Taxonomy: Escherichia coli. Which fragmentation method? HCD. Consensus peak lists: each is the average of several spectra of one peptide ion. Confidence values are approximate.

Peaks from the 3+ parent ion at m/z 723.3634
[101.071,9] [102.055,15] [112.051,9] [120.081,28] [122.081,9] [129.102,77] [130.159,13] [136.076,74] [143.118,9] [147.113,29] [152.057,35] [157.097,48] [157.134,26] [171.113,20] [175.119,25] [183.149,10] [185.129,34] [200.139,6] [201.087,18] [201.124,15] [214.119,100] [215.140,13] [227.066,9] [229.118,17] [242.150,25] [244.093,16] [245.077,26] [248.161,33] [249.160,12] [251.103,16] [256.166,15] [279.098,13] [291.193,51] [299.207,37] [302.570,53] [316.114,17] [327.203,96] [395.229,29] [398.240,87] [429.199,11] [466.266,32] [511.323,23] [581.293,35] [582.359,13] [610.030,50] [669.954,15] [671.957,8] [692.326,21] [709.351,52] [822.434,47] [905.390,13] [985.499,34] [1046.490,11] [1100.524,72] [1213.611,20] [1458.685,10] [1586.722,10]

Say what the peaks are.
{"Q immonium": 101.071, "E immonium": 102.055, "F immonium": 120.081, "a1": 129.102, "Y immonium": 136.076, "GL-CO internal": 143.118, "y1": 147.113, "b1": 157.097, "LA-CO internal": 157.134, "GL internal": 171.113, "LA internal": 185.129, "AE internal": 201.087, "ID-CO internal": 201.124, "b2": 214.119, "ED-H2O internal": 227.066, "ID internal": 229.118, "LQ internal": 242.150, "QD internal": 244.093, "ED internal": 245.077, "y2": 248.161, "y2 13C": 249.160, "DY-CO internal": 251.103, "ALA internal": 256.166, "DY internal": 279.098, "a3": 299.207, "AED internal": 316.114, "b3": 327.203, "y3": 395.229, "b4": 398.240, "LAED internal": 429.199, "y4": 466.266, "b5": 511.323, "y5": 581.293, "b6": 582.359, "y6-NH3": 692.326, "y6": 709.351, "y7": 822.434, "y8": 985.499, "y9": 1100.524, "y10": 1213.611, "y13": 1586.722}

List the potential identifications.
[Carbamyl]-LGLALAEDEIDYLQDAFTK, 99%

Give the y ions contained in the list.
y1, y2, y3, y4, y5, y6, y7, y8, y9, y10 and y13.

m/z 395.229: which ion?
Ion y3 is the peak at m/z 395.229: the last 3 residues (FTK), charge 1+.

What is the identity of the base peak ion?
The signal at m/z 214.119 is annotated b2: the first 2 residues (LG), charge 1+.